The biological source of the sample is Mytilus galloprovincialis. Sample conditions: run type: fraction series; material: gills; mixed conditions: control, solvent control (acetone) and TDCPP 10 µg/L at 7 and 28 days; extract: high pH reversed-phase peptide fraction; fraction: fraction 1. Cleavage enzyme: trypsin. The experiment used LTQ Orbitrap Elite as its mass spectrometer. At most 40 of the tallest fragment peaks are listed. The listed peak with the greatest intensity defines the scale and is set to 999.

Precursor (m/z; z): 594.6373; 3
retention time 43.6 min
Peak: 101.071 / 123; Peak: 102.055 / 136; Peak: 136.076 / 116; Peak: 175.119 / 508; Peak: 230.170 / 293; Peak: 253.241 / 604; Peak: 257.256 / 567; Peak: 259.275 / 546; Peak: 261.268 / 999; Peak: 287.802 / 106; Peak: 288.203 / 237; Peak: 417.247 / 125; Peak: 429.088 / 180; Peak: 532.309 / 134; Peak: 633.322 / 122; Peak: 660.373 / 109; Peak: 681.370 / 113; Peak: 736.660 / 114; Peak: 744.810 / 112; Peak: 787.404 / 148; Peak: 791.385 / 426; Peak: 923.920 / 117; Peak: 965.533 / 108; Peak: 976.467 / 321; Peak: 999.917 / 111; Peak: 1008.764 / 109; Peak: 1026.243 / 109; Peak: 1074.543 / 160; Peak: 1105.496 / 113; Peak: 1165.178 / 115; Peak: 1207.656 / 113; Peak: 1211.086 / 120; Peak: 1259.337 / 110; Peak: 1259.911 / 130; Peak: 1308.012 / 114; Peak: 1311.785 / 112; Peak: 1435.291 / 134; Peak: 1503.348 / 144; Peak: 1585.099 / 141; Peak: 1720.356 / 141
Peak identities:
101.071,imm. Q
102.055,imm. E
136.076,imm. Y
175.119,y(1)
230.170,intact tag
288.203,y(2)
417.247,y(3)
532.309,b(2)-NH3
633.322,y(5)
660.373,b(3)-NH3
791.385,y(7)
976.467,y(9)
1105.496,y(10)
Possible peptides:
#1 (tmt)-YRQEGQGTSEELR (high)
Precursor error: -0.3 ppm
Source protein: Protein CWC15 (MGAL_10B017151, A0A8B6DKK5)
Location: 43-55
Taxon: Mytilus galloprovincialis